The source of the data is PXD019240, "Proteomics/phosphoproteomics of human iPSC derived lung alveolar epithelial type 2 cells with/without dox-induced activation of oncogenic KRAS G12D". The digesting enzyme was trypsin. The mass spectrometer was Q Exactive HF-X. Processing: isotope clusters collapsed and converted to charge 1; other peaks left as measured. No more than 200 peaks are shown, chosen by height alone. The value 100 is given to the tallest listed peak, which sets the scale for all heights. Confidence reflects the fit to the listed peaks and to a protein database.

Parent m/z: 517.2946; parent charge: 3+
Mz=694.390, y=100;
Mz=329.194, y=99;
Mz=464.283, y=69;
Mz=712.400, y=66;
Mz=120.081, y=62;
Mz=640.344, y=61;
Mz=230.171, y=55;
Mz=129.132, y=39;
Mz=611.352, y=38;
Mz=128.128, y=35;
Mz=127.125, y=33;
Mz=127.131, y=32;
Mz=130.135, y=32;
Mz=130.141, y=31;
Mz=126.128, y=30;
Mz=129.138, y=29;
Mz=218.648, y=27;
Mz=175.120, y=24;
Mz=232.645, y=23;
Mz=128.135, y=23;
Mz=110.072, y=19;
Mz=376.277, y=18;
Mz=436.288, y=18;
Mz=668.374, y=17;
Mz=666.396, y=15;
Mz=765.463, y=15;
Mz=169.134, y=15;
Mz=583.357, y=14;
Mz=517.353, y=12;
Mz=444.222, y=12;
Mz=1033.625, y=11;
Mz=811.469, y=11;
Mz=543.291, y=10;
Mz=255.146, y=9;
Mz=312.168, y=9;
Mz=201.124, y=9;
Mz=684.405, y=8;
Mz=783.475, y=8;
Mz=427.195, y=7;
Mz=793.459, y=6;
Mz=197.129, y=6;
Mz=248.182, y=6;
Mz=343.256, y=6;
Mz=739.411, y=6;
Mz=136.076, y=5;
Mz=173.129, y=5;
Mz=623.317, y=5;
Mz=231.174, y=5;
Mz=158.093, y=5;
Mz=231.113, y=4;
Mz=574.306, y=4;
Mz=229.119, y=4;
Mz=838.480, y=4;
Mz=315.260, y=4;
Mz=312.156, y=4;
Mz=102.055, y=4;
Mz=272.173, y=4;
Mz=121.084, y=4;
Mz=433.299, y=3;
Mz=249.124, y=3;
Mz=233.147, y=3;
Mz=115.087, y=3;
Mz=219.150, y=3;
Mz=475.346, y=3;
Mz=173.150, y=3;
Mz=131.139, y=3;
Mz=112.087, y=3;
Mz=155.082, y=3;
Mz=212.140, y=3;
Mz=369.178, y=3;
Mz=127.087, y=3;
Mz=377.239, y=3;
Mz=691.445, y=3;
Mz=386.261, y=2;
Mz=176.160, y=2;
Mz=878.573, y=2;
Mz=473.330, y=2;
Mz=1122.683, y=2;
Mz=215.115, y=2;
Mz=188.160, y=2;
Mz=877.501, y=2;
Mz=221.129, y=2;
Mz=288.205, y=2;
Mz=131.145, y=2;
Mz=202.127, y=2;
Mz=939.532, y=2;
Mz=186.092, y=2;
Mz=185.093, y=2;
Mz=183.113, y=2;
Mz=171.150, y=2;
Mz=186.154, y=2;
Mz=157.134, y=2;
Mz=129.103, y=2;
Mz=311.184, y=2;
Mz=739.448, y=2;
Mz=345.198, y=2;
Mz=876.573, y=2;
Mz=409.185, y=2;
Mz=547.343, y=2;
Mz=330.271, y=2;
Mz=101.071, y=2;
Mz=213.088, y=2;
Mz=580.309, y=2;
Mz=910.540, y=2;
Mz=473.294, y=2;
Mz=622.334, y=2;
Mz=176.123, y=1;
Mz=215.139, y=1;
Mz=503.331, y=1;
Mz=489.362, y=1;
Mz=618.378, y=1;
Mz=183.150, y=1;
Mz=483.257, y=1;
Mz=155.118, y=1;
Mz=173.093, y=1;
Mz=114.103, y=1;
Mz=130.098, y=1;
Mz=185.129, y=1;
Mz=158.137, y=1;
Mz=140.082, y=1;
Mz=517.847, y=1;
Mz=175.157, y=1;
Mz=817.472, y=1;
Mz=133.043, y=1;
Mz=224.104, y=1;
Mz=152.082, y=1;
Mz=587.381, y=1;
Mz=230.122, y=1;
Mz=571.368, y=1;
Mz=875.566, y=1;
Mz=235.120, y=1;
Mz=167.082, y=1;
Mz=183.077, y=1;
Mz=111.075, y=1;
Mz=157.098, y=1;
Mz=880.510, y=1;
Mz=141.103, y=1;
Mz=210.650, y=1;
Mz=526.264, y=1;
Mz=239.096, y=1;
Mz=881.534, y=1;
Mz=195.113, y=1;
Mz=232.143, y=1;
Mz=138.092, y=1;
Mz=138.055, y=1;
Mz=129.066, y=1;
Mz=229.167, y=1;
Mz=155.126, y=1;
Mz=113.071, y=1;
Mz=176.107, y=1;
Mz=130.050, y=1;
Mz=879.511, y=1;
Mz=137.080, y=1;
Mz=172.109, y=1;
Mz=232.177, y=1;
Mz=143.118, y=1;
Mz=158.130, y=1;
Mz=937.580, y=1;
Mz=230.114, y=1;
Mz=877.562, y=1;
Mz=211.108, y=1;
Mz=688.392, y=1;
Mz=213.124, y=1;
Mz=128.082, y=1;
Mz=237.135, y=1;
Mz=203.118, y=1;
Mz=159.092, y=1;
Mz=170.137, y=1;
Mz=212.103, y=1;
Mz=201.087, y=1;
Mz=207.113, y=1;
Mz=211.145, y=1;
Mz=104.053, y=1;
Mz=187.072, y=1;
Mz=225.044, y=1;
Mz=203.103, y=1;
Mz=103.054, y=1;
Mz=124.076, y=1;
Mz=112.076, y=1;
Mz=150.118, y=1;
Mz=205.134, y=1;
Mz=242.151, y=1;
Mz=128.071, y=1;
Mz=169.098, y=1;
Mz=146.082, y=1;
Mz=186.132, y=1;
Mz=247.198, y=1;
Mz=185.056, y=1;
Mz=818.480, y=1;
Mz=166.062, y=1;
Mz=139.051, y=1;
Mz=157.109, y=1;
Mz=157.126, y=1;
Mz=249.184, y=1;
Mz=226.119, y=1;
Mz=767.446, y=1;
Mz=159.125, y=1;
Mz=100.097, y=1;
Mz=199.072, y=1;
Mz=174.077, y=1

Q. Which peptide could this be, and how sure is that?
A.
* [TMT6plex]-PHFTVVPVDGPR: 0.99

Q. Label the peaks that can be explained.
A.
| m/z | ion |
|---|---|
| 175.120 | y1 |
| 272.173 | y2 |
| 329.194 | y3 |
| 444.222 | y4 |
| 543.291 | y5 |
| 640.344 | y6 |
| 739.411 | y7 |
| 838.480 | y8 |
| 939.532 | y9 |
| 464.283 | b2 |
| 232.645 | b2^2+ |
| 611.352 | b3 |
| 712.400 | b4 |
| 811.469 | b5 |
| 910.540 | b6 |
| 157.109 | y1-18 |
| 158.093 | y1-17 |
| 255.146 | y2-17 |
| 311.184 | y3-18 |
| 312.168 | y3-17 |
| 427.195 | y4-17 |
| 526.264 | y5-17 |
| 622.334 | y6-18 |
| 623.317 | y6-17 |
| 694.390 | b4-18 |
| 793.459 | b5-18 |
| 436.288 | a2 |
| 583.357 | a3 |
| 684.405 | a4 |
| 783.475 | a5 |
| 127.087 | internal GP-28 |
| 155.082 | internal GP |
| 169.134 | internal VP-28 |
| 173.129 | internal TV-28 |
| 183.113 | internal TV-18 |
| 197.129 | internal VP |
| 201.124 | internal TV |
| 221.129 | internal FT-28 |
| 231.113 | internal FT-18 |
| 249.124 | internal FT |
| 312.156 | internal PVD |
| 369.178 | internal PVDG |
| 110.072 | Imm-H |
| 112.087 | Imm-R-17 |
| 120.081 | Imm-F |
| 230.171 | whole tag |
| 126.128 | tag reporter |
| 127.125 | tag reporter |
| 127.131 | tag reporter |
| 128.128 | tag reporter |
| 128.135 | tag reporter |
| 129.132 | tag reporter |
| 129.138 | tag reporter |
| 130.135 | tag reporter |
| 130.141 | tag reporter |
| 131.139 | tag reporter |
| 131.145 | tag reporter |
| 111.075 | Imm-H M+1 |
| 121.084 | Imm-F M+1 |
| 170.137 | internal VP-28 M+1 |
| 176.123 | y1 M+1 |
| 202.127 | internal TV M+1 |
| 231.174 | whole tag M+1 |
| 232.177 | whole tag M+2 |
| 233.147 | b2^2+ M+1 |

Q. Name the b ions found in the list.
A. b2, b3, b4, b5 and b6.